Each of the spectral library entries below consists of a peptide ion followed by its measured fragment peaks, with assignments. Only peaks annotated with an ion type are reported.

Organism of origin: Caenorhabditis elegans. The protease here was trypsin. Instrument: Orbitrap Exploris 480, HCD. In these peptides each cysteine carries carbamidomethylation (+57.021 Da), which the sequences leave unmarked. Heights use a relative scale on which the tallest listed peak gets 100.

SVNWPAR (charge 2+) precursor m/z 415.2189
  159.112  100 [a2]
  175.118  36 [y1]
  187.106  24 [b2]
  326.181  12 [y3-NH3]
  343.207  35 [y3]
  529.288  23 [y4]
  626.303  11 [y5-NH3]
  643.328  73 [y5]
How sure: 0.95

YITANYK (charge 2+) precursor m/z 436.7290
  129.102  77 [y1-H2O]
  130.086  10 [y1-NH3]
  136.075  100 [Imm-Y]
  147.112  16 [y1]
  249.158  66 [a2]
  277.153  5 [b2]
  287.134  12 [internal-TAN]
  310.174  10 [y2]
  407.191  4 [y3-NH3]
  424.215  9 [y3]
  495.253  7 [y4]
  596.301  71 [y5]
  709.384  13 [y6]
How sure: 0.99

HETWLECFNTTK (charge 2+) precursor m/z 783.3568
  120.080  11 [Imm-F]
  129.102  14 [y1-H2O]
  130.086  7 [y1-NH3]
  147.112  10 [y1]
  239.113  30 [a2]
  248.159  10 [y2]
  249.098  17 [b2-H2O]
  267.107  100 [b2]
  349.208  9 [y3]
  368.155  12 [b3]
  446.223  7 [y4-NH3]
  463.248  13 [y4]
  554.235  10 [b4]
  667.321  16 [b5]
  770.352  19 [y6]
  774.346  26 [parent-H2O^2]
  774.845  29 [parent-NH3^2]
  899.390  24 [y7]
  1012.467  25 [y8]
  1103.453  10 [b8]
  1198.553  17 [y9]
  1281.582  10 [y10-H2O]
  1282.586  11 [y10-NH3]
  1299.598  53 [y10]
  1428.637  20 [y11]
How sure: 0.99

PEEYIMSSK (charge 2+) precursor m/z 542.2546
  129.101  31 [y1-H2O]
  130.086  13 [y1-NH3]
  136.075  12 [Imm-Y]
  147.113  25 [y1]
  199.107  100 [a2]
  216.133  7 [y2-H2O]
  227.102  78 [b2]
  234.144  28 [y2]
  293.113  12 [internal-EY]
  321.174  43 [y3]
  356.144  35 [b3]
  388.185  5 [internal-EYI-H2O]
  404.144  5 [internal-EEY-H2O]
  406.195  13 [internal-EYI]
  422.154  13 [internal-EEY]
  434.206  6 [y4-H2O]
  452.213  47 [y4]
  491.208  7 [a4]
  519.202  22 [b4]
  533.253  9 [parent-H2O^2]
  535.240  6 [internal-EEYI]
  565.297  30 [y5]
  632.289  15 [b5]
  728.363  34 [y6]
  839.398  14 [y7-H2O]
  857.404  82 [y7]
  968.437  18 [y8-H2O]
  986.445  90 [y8]
How sure: 0.99